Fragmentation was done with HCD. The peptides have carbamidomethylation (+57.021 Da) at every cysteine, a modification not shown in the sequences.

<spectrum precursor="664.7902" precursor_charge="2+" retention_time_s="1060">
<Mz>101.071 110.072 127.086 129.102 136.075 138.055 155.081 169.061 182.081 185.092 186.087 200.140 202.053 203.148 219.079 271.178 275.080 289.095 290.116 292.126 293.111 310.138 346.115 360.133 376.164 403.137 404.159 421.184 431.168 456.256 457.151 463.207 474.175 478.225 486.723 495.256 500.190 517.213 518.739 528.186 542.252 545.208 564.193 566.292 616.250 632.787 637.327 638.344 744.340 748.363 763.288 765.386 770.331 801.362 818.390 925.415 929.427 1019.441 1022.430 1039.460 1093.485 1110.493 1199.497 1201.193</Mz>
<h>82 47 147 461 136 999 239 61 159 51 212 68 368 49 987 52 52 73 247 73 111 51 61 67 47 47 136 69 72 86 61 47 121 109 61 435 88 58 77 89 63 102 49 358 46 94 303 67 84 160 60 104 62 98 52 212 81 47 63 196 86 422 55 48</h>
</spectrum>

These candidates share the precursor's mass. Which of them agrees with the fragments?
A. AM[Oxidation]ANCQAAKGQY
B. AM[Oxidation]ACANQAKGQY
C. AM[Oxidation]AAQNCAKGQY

Option A. Compare the matched b and y ions: 15 for A, 10 for B and 10 for C.

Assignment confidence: firm
Ions assigned:
182.081,y1
310.138,y2
495.256,y4
566.292,y5
637.327,y6
765.386,y7
925.415,y8
1039.460,y9
1110.493,y10
219.079,b2
290.116,b3
404.159,b4
564.193,b5
763.288,b7
1019.441,b10
292.126,y2-18
293.111,y2-17
478.225,y4-17
748.363,y7-17
1022.430,y9-17
155.081,b2-64
500.190,b5-64
376.164,a4
632.787,precursor-64^2
186.087,int AN
200.140,int AK
275.080,int NC
289.095,int CQ
346.115,int ANC
360.133,int CQA
403.137,int NCQ
431.168,int CQAA
474.175,int ANCQ
101.071,immonium Q
136.075,immonium Y